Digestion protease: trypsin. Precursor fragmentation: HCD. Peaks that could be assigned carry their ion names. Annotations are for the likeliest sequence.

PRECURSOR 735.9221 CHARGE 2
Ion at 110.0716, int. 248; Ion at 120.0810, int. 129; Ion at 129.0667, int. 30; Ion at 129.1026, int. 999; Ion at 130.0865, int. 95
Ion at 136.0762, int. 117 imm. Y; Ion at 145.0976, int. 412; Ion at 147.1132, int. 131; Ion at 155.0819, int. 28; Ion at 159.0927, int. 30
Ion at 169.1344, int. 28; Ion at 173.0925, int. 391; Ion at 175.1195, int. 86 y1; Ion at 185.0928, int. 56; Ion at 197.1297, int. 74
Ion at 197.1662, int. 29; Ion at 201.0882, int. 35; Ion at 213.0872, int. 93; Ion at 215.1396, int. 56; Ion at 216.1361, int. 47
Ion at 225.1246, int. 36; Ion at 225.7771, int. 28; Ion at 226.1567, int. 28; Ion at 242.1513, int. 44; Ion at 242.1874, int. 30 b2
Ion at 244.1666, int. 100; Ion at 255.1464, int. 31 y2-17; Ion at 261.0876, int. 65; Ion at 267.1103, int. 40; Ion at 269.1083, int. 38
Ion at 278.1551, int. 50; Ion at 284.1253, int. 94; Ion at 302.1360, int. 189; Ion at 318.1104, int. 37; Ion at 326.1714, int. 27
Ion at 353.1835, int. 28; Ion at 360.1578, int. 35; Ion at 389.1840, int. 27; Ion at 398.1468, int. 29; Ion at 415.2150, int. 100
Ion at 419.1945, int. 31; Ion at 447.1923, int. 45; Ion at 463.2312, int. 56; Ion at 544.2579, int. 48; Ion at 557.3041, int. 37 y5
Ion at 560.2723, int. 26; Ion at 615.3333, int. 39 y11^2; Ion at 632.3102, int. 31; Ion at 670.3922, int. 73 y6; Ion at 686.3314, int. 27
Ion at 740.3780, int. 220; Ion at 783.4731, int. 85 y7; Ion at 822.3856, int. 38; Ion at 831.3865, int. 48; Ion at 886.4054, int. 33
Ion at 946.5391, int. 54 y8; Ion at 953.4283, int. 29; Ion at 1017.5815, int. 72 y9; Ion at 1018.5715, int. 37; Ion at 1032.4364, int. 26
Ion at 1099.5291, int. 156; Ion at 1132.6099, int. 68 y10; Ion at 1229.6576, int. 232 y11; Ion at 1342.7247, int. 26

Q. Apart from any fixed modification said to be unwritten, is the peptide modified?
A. No.

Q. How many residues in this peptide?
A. Peptide length = 13 residues.

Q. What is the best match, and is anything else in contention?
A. KIPDAYIIEVGPR 99%

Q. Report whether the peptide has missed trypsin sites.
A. Cleavage did not occur after K1; the total is 1.

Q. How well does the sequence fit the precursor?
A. Referenced to the computed m/z of 735.9194, the error is +3.7 ppm.